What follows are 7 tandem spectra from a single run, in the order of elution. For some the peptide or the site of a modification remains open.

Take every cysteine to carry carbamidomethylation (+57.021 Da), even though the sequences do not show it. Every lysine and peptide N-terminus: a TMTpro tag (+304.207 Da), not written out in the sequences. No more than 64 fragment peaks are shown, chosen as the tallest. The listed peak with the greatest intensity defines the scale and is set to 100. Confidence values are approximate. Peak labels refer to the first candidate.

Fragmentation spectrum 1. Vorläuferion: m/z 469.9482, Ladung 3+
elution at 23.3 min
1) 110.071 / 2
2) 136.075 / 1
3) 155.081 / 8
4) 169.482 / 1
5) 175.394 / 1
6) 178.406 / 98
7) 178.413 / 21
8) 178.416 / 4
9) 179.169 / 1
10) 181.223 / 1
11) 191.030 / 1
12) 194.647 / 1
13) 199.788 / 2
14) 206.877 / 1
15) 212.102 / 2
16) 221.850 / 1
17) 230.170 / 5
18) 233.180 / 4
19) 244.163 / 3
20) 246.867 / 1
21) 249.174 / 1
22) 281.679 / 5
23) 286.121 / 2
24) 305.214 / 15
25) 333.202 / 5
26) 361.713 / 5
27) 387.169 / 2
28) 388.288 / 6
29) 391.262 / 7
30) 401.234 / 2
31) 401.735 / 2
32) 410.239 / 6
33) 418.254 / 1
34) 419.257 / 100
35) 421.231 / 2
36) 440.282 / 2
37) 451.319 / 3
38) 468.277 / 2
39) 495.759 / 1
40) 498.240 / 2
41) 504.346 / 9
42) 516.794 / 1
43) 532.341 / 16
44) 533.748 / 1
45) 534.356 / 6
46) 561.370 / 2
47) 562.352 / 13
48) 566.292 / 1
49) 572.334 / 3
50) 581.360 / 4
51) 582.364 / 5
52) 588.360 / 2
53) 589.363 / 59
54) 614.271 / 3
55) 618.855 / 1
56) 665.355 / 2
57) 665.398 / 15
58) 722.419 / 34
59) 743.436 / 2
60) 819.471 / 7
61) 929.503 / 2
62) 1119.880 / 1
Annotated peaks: 155.081 (internal GP), 212.102 (internal GPG), 286.121 (internal PGM), 305.214 (whole tag), 333.202 (y3++), 361.713 (y4++), 391.262 (a1), 401.234 (y5-H2O++), 410.239 (y5++), 419.257 (b1), 451.319 (y1), 504.346 (a2), 532.341 (b2), 534.356 (y2), 561.370 (a3), 572.334 (b3-NH3), 589.363 (b3), 665.398 (y3), 722.419 (y4), 743.436 (b5), 819.471 (y5)
Ranking:
* NLGPGMT(-h2o)K, probability 90%
Chemical formula: C50[13C]14H108N12[15N]4O16S | Calculated mass: 1406.8201 Da | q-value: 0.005 | From protein: Vinculin (VCL, P18206) | Organism: Homo sapiens

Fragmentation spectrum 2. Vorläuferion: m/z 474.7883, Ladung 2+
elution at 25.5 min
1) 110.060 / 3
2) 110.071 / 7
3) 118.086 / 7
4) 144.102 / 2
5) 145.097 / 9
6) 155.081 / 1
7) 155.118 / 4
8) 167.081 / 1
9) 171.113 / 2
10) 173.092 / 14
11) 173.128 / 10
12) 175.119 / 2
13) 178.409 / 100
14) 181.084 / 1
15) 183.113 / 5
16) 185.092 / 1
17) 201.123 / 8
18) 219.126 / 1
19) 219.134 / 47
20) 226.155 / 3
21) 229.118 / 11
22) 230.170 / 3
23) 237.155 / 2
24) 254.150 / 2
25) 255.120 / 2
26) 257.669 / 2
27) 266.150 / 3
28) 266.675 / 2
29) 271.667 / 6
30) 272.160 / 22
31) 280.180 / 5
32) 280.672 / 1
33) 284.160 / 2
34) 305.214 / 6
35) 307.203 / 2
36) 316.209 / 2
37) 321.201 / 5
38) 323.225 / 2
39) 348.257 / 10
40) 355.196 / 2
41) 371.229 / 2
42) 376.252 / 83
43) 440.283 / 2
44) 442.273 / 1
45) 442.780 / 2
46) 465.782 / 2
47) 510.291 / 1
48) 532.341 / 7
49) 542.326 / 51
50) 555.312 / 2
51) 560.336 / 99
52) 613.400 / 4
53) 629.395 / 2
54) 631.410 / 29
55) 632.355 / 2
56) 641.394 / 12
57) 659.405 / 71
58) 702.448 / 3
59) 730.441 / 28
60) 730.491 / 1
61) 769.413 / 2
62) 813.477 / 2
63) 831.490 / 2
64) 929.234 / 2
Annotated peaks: 118.086 (y1), 145.097 (internal AT-CO), 155.081 (internal AT-H2O), 167.081 (internal PS-H2O), 171.113 (internal VA), 173.092 (internal AT), 185.092 (internal PS), 201.123 (y2-H2O), 219.134 (y2), 266.150 (internal PSV-H2O), 272.160 (y3-H2O), 284.160 (internal PSV), 305.214 (whole tag), 348.257 (a1), 355.196 (internal PSVA), 371.229 (y4-H2O), 376.252 (b1), 465.782 (precursor-H2O++), 532.341 (a3), 542.326 (b3-H2O), 555.312 (y6-H2O), 560.336 (b3), 631.410 (a4), 641.394 (b4-H2O), 659.405 (b4), 702.448 (a5), 730.441 (b5), 813.477 (b6-H2O), 831.490 (b6)
Ranking:
* APSVATV, probability 98%
Chemical formula: C36[13C]7H74N8[15N]2O13 | Calculated mass: 947.5612 Da | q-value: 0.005 | From protein: Filamin-B (FLNB, O75369) | Organism: Homo sapiens

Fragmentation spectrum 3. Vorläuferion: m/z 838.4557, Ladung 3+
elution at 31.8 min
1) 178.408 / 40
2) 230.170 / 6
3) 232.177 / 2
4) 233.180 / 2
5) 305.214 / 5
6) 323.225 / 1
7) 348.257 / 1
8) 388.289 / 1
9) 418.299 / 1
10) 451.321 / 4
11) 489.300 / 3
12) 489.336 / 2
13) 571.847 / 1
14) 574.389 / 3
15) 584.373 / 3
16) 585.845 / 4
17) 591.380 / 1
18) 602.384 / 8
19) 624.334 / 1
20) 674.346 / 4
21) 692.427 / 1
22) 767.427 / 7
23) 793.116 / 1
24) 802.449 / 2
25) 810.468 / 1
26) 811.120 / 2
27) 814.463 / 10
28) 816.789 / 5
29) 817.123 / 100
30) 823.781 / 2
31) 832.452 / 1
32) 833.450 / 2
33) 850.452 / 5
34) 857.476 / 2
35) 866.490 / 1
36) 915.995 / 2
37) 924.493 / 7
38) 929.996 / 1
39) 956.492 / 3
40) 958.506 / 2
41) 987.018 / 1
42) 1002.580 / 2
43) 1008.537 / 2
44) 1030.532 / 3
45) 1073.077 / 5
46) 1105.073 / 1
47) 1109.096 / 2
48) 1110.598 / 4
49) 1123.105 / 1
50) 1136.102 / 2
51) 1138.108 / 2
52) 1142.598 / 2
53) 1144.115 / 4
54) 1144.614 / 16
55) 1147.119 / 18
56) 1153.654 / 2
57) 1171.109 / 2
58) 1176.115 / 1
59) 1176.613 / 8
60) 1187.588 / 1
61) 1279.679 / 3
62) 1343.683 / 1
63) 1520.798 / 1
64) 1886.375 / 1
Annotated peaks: 305.214 (whole tag), 451.321 (y1), 489.300 (b2), 574.389 (a3), 584.373 (b3-H2O), 585.845 (b8++), 591.380 (y3-CH4SO), 602.384 (b3), 692.427 (y4-CH4SO), 814.463 (b5), 817.123 (precursor-CH4SO+++), 832.452 (precursor-H2O+++), 850.452 (y13++), 866.490 (y6-CH4SO), 924.493 (y15-CH4SO++), 929.996 (b15++), 956.492 (y15++), 958.506 (b16++), 1153.654 (b8-NH3), 1279.679 (y10-CH4SO), 1343.683 (y10)
Ranking:
* PSLPDLSRPNTTSSTGM(ox)K, probability 85%
Chemical formula: C94[13C]14H183N25[15N]4O36S | Calculated mass: 2512.3452 Da | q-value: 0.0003 | From protein: WAS/WASL-interacting protein family member 2 (WIPF2, Q8TF74) | Organism: Homo sapiens

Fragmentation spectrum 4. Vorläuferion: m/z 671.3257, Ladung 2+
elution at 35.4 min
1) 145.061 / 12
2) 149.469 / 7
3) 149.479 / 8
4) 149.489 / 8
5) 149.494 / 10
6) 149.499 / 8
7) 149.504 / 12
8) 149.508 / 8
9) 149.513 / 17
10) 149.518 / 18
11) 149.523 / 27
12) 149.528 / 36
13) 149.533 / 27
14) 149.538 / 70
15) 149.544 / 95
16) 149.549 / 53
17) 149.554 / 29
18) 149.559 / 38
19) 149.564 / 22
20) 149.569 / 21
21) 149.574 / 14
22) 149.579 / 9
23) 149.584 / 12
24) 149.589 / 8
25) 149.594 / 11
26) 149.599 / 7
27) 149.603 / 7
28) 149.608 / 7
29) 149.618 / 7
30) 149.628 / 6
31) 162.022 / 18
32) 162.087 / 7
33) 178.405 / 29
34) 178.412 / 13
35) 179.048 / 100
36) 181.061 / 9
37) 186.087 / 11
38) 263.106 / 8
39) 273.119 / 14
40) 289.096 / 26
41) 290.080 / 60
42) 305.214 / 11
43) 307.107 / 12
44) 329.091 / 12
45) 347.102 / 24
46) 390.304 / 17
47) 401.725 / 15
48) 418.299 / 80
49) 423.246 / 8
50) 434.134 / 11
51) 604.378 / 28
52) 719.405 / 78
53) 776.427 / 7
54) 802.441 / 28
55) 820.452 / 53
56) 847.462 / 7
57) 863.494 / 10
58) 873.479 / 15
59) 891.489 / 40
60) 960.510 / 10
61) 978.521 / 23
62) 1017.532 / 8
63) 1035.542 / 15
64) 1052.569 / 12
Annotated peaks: 145.061 (internal SG), 179.048 (y1), 186.087 (internal GQ), 273.119 (internal SGQ), 289.096 (y2-H2O), 290.080 (y2-NH3), 305.214 (whole tag), 307.107 (y2), 347.102 (y3-NH3), 390.304 (a1), 418.299 (b1), 434.134 (y4-NH3), 604.378 (b2), 719.405 (b3), 802.441 (b4-H2O), 820.452 (b4), 863.494 (a5), 873.479 (b5-H2O), 891.489 (b5), 960.510 (b6-H2O), 978.521 (b6), 1017.532 (b7-H2O), 1035.542 (b7)
Ranking:
* IWDTASGQC, probability 99%
Chemical formula: C51[13C]7H89N13[15N]2O19S | Calculated mass: 1340.6355 Da | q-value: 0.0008 | From protein: WD repeat-containing protein 5 (WDR5, P61964) | Organism: Homo sapiens

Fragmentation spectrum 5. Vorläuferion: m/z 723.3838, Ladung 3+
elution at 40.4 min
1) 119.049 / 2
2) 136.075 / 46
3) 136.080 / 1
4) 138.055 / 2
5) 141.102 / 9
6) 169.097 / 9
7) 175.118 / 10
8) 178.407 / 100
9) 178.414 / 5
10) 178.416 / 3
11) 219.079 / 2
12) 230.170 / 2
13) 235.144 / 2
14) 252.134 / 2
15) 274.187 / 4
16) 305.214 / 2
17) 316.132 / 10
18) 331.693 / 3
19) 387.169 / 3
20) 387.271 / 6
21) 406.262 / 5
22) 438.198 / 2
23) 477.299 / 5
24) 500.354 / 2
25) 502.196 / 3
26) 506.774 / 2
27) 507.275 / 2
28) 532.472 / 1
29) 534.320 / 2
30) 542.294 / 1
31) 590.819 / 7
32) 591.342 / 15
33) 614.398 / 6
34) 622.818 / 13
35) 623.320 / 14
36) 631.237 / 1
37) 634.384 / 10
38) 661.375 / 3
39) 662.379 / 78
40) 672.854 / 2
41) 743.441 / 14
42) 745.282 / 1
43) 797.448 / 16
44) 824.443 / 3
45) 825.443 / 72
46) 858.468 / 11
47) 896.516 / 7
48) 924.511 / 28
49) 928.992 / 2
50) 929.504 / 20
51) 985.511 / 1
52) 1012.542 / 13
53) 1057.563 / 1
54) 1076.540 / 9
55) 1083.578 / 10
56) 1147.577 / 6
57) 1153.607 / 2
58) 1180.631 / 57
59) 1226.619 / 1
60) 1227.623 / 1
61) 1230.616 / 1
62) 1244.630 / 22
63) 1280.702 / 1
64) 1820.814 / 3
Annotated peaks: 136.075 (imm. Y), 141.102 (internal PA-CO), 169.097 (internal PA), 175.118 (y1), 219.079 (internal AM(ox)), 274.187 (y2), 305.214 (whole tag), 316.132 (internal PAM(ox)), 387.169 (internal PAM(ox)A), 387.271 (y3), 406.262 (b1), 477.299 (b2), 500.354 (y4), 502.196 (internal PAM(ox)AD), 534.320 (b3), 590.819 (y11-CH4SO++), 591.342 (b4), 614.398 (y5), 622.818 (y11++), 623.320 (y11++ 13C), 631.237 (internal PAM(ox)ADE), 634.384 (a5), 662.379 (b5), 743.441 (y6), 797.448 (a6), 825.443 (b6), 858.468 (y7), 896.516 (a7), 924.511 (b7), 929.504 (y8), 1012.542 (y9-CH4SO), 1076.540 (y9), 1083.578 (y10-CH4SO), 1147.577 (y10), 1180.631 (y11-CH4SO), 1226.619 (y11-H2O), 1227.623 (y11-H2O 13C), 1244.630 (y11)
Ranking:
* TAGGAYVPAM(ox)ADENIIVR, probability 99%
Chemical formula: C88[13C]7H155N23[15N]2O30S | Calculated mass: 2167.1268 Da | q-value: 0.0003 | From protein: Methylcrotonoyl-CoA carboxylase beta chain, mitochondrial (MCCC2, Q9HCC0) | Organism: Homo sapiens

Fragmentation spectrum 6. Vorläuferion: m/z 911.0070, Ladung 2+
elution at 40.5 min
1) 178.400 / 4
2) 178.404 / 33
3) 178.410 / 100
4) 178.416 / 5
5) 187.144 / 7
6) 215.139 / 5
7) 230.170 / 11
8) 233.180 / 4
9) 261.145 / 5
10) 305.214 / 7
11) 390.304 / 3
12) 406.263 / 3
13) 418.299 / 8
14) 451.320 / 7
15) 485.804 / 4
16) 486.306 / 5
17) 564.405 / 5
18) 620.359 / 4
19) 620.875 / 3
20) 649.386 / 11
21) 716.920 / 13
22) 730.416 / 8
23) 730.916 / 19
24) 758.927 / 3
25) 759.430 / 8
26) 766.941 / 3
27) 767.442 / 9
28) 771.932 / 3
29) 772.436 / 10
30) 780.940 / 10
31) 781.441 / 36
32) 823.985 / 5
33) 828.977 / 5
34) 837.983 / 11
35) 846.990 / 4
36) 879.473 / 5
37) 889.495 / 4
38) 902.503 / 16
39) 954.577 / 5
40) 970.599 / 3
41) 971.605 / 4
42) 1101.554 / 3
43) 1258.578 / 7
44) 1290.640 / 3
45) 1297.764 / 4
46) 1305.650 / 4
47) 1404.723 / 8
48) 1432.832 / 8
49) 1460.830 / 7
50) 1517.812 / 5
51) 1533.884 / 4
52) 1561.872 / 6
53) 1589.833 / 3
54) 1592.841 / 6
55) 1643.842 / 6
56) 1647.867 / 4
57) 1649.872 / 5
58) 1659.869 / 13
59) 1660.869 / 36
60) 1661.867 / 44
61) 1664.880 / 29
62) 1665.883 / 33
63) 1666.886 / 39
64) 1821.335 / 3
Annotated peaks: 261.145 (y2), 305.214 (whole tag), 390.304 (a1), 418.299 (b1), 730.416 (b11++), 771.932 (b12-H2O++), 780.940 (b12++), 902.503 (precursor-NH3++), 970.599 (b6)
Ranking:
* LVARPEPATGYTLE, probability 30%

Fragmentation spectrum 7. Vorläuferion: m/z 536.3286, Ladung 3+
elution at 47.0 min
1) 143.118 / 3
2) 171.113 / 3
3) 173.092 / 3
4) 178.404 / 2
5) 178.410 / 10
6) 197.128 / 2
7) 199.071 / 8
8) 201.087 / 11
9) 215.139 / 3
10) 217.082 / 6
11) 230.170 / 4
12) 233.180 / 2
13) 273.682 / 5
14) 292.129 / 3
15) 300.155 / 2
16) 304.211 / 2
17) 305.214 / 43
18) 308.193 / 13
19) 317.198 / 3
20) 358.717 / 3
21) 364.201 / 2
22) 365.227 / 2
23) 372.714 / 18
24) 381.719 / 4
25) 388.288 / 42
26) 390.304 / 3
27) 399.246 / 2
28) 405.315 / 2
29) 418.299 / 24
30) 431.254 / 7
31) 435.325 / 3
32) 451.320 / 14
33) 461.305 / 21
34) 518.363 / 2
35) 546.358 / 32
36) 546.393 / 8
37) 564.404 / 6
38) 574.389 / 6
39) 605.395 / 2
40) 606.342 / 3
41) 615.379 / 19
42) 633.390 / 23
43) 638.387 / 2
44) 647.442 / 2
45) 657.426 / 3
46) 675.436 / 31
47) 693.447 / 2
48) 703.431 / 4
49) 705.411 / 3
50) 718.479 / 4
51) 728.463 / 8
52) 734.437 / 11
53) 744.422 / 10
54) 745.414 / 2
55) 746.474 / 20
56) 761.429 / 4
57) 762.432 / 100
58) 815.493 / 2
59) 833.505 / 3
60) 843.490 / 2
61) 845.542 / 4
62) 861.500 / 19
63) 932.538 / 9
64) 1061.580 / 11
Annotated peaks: 143.118 (internal VA-CO), 171.113 (internal VA), 199.071 (internal SE-H2O), 217.082 (internal SE), 300.155 (internal EVA), 305.214 (whole tag), 365.227 (y4-NH3++), 390.304 (a1), 418.299 (b1), 451.320 (y1), 518.363 (a2), 546.358 (b2), 546.393 (y2-H2O), 564.404 (y2), 605.395 (a3), 615.379 (b3-H2O), 633.390 (b3), 657.426 (y3-H2O), 675.436 (y3), 728.463 (y4-H2O), 734.437 (a4), 744.422 (b4-H2O), 746.474 (y4), 762.432 (b4), 833.505 (a5), 843.490 (b5-H2O), 845.542 (y5), 861.500 (b5), 932.538 (b6)
Ranking:
* LQSEVAE(-h2o)LK, probability 80%

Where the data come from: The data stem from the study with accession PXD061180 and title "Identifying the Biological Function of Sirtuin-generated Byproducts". The specimen is from Homo sapiens. Conditions of this sample: strain: HCT116; material: cell lysate; extract: soluble fraction after 48-58 °C heat gradient; multiplexed treatments: water control, O-acetyl-ADP-ribose, ADP-ribose, nicotinamide, NAD, AMP (1 mM each). The proteins had been digested by trypsin. Instrument: Orbitrap Fusion Lumos (fragmentation by HCD).